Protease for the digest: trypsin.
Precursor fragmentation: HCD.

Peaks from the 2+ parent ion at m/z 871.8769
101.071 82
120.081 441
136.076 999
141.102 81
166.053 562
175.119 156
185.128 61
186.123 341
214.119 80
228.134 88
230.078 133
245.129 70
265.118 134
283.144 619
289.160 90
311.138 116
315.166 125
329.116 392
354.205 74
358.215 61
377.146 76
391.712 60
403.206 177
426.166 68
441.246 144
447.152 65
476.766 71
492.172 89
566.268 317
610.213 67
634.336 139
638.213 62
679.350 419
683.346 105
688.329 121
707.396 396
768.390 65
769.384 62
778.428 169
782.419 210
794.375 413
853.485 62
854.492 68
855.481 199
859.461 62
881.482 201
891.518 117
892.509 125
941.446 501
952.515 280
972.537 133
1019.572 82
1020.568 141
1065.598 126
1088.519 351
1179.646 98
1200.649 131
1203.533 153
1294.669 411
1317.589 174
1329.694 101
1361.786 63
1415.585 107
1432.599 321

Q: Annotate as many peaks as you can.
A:
136.08 → Imm-Y
283.14 → a2+
941.45 → y7+
120.08 → Imm-F
679.35 → y5+
794.38 → y6+
1088.52 → y8+
1432.60 → y11+
566.27 → y4+
403.21 → y3+
1317.59 → y10+
175.12 → y1+
1203.53 → y9+
230.08 → int(DN)
311.14 → b2+
1415.59 → y11-NH3+
289.16 → y2+
492.17 → int(FDND)
377.15 → int(FDN)
426.17 → b3+
638.21 → b5-NH3+

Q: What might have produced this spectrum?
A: YFDNDFFDLYNNR (confidence 99%)